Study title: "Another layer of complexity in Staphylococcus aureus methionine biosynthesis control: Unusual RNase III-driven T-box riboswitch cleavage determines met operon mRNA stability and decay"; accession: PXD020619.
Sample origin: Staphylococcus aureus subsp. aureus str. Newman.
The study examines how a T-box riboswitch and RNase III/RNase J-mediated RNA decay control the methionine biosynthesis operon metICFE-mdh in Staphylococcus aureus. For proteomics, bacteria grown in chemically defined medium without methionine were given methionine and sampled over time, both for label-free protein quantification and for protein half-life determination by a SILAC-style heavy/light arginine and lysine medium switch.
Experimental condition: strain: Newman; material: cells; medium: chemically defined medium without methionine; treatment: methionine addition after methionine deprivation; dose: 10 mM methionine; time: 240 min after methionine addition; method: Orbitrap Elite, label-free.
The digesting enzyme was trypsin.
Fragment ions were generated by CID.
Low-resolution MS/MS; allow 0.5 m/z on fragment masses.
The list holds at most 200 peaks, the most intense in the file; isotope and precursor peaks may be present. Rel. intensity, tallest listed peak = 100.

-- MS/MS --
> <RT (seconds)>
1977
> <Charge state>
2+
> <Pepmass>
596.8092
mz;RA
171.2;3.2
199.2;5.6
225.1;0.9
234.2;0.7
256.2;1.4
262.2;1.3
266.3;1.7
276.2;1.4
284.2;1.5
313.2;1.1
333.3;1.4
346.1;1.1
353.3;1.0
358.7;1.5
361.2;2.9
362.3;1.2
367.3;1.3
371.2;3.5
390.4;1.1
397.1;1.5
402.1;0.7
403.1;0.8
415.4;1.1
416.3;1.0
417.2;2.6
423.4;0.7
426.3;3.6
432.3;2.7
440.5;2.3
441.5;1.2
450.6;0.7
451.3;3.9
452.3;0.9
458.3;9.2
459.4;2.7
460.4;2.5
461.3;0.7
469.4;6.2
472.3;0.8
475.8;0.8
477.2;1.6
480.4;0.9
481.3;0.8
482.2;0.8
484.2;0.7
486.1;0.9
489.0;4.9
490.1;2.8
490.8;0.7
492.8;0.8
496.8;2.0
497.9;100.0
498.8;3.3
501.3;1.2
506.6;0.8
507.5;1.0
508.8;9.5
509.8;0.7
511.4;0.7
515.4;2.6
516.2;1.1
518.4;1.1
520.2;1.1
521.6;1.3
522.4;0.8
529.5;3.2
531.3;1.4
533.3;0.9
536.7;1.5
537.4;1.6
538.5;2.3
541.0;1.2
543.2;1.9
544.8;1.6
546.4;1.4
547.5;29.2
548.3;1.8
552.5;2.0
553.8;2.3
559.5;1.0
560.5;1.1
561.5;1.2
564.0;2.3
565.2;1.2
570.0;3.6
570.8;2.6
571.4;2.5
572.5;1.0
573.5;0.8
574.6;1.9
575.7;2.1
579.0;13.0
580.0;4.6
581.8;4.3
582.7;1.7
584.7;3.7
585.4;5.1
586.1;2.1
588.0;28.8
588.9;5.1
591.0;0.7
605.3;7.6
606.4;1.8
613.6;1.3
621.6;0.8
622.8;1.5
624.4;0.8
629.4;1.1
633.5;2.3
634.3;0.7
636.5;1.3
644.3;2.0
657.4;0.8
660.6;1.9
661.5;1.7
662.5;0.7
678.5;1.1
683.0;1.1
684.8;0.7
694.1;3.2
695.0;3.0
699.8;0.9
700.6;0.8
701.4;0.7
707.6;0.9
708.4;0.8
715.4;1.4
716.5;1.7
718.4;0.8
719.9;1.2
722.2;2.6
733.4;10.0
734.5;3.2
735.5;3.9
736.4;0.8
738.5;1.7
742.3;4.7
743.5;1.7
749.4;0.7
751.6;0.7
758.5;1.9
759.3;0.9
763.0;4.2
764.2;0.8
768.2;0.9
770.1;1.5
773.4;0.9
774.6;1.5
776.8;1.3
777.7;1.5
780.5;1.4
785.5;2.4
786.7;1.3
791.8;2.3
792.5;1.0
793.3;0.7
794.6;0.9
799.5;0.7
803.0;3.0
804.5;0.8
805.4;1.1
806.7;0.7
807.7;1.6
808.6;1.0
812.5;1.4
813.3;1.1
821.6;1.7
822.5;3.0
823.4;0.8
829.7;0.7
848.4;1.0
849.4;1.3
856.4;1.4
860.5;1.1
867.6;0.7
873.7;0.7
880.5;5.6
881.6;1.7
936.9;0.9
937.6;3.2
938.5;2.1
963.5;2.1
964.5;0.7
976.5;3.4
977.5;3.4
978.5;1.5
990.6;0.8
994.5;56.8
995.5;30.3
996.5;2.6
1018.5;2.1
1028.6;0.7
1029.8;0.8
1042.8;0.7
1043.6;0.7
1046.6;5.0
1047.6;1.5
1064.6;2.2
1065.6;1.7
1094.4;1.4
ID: VVGGFQFSSHK
Match probability: 0.99
Next best: none close
Formula: C55H81N15O15; Calculated monoisotopic mass: 1191.6037 Da; Mass error: +0.2 ppm; Share of listed intensity explained: 51%; Bond coverage: 8 of 10; Source protein: isochorismate synthase (NWMN_0912, A0A0H3KFK7); Species: Staphylococcus aureus; Residues the ladder does not order: S9-H10
What each peak is: 371.2 = y3; 458.3 = y4; 605.3 = y5; 733.4 = y6; 880.5 = y7; 994.5 = y9; 497.9 = y9^2; 547.5 = y10^2; 199.2 = b2; 735.5 = b7; 822.5 = b8; 1046.6 = b10; 976.5 = y9-18; 171.2 = a2; 1018.5 = a10; 588.0 = precursor-18^2; 459.4 = y4 13C; 606.4 = y5 13C; 734.5 = y6 13C; 736.4 = b7 13C; 823.4 = b8 13C; 881.6 = y7 13C; 995.5 = y9 13C; 1047.6 = b10 13C